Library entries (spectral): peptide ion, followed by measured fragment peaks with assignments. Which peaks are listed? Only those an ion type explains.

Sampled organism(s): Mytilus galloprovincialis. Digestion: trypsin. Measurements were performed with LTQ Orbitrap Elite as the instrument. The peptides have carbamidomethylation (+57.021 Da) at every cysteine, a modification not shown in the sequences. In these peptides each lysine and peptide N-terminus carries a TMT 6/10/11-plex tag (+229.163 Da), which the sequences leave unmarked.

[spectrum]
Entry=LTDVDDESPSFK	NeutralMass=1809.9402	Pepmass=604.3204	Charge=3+
m/z  intensidad  asignación
102.055  25  imm(E)
120.080  29  imm(F)
230.170  100  whole tag
315.259  11  a1
343.254  17  b1
376.275  74  y1
523.344  26  y2
559.328  72  b3
592.363  23  y3-H2O
610.376  19  y3
658.391  9  b4
707.425  12  y4
773.421  20  b5
888.447  46  b6
Estimated confidence: 0.99